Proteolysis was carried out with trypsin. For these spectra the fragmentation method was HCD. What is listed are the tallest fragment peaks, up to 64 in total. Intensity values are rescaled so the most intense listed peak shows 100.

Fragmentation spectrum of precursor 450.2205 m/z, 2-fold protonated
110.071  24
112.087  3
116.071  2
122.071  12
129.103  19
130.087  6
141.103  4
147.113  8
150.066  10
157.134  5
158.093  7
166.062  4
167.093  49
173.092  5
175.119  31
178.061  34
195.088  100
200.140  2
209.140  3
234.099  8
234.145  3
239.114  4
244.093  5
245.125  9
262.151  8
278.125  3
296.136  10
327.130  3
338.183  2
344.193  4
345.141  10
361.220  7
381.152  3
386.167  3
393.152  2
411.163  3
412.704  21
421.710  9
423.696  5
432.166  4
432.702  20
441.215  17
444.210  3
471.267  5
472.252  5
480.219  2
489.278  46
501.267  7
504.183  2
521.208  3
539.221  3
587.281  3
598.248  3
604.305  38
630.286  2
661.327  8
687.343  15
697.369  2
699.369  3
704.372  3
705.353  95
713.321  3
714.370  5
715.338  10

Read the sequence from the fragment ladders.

Since the precursor at m/z 450.2205 has charge 2+, its neutral mass is 898.426 Da.

The y series is read from the C-terminus and starts from water plus a proton (19.018):
y1 175.119: +156.101 = R
y2 262.151: +87.032 = S
y3 361.220: +99.069 = V
y4 489.278: +128.058 = Q
y5 604.305: +115.027 = possibly D
y6 705.353: +101.048 = T
What remains between the final y ion and the whole peptide (MH+)? 194.08 = a gap that could be G + H

Starting from a proton (1.007), the b series reads from the N-terminus:
b2 195.088: +194.081 = a gap that could be G + H
b3 296.136: +101.048 = T
b4 411.163: +115.027 = possibly D
b5 539.221: +128.058 = Q
Whole peptide (MH+, less water) minus the last b ion: 342.20 = a gap that this step does not resolve

So far the sequence reads [194.081 Da]T[115.027 Da]QVSR, with masses in place of the unread parts.

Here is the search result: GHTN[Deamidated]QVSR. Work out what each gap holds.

Gap 194.081 -> GH (194.080)
Gap 115.027 -> N[Deamidated] (115.027)
Whole peptide: calculated 898.426 Da, measured 898.426.

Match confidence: very high, 99%
Peak assignments:
- 175.119: y_1
- 262.151: y_2
- 361.220: y_3
- 489.278: y_4
- 604.305: y_5
- 705.353: y_6
- 421.710: y_7^2
- 195.088: b_2
- 296.136: b_3
- 411.163: b_4
- 539.221: b_5
- 158.093: y_1-NH3
- 245.125: y_2-NH3
- 344.193: y_3-NH3
- 471.267: y_4-H2O
- 472.252: y_4-NH3
- 587.281: y_5-NH3
- 687.343: y_6-H2O
- 412.704: y_7-H2O^2
- 278.125: b_3-H2O
- 393.152: b_4-H2O
- 521.208: b_5-H2O
- 167.093: a_2
- 441.215: precursor-H2O^2
- 239.114: internal-HT
- 244.093: internal-N[Deamidated]Q
- 327.130: internal-TN[Deamidated]Q-H2O
- 345.141: internal-TN[Deamidated]Q
- 444.210: internal-TN[Deamidated]QV
- 110.071: imm H
- 112.087: imm R-NH3